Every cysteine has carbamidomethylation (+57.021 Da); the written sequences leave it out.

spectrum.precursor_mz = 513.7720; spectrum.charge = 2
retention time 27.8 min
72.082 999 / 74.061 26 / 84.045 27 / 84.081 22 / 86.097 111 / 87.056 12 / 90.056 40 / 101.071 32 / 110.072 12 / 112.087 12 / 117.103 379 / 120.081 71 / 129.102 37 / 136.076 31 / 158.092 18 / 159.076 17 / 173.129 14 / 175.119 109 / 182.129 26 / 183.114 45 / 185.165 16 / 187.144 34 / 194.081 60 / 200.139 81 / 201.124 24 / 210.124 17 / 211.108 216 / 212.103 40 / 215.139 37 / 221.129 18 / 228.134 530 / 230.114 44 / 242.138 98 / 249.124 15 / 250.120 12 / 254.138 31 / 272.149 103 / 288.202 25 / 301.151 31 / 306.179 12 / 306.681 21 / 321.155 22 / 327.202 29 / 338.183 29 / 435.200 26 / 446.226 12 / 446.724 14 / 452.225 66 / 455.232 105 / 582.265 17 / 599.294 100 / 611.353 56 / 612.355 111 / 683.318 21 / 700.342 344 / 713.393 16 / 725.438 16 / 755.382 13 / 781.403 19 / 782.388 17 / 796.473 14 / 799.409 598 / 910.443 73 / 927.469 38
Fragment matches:
- y1, 175.119
- y2, 338.183
- y3, 452.225
- y4, 599.294
- y5, 700.342
- y6, 799.409
- y7, 927.469
- b2, 228.134
- b3, 327.202
- y1-NH3, 158.092
- y2-NH3, 321.155
- y3-NH3, 435.200
- y4-NH3, 582.265
- y5-NH3, 683.318
- y6-H2O, 781.403
- y6-NH3, 782.388
- y7-NH3, 910.443
- y7-H2O++, 455.232
- b2-H2O, 210.124
- b2-NH3, 211.108
- a2, 200.139
- VT-CO internal, 173.129
- VT-H2O internal, 183.114
- VT internal, 201.124
- TF-CO internal, 221.129
- TF internal, 249.124
- imm V, 72.082
- imm T, 74.061
- imm Q-NH3, 84.045
- imm N, 87.056
- imm Q, 101.071
- imm R-NH3, 112.087
- imm F, 120.081
- imm Y, 136.076
Suggested sequence: VQVTFNYR
Probability: 99%
Competing matches: none found
Theoretical neutral mass: 1025.5294 Da
Precursor error: +0.0 ppm
Explained intensity: 72%
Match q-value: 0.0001
Protein match: TadE-like domain-containing protein (MXAN_1146, Q1DD67)
Protein positions: 158-165
Observed mass: 1025.529 Da

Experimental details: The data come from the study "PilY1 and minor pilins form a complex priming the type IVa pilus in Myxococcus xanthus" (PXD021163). Organism of origin: Myxococcus xanthus DK 1622. Conditions of this sample: strain: DK1622 derivative. Digest: trypsin. The instrument in this experiment was Q Exactive.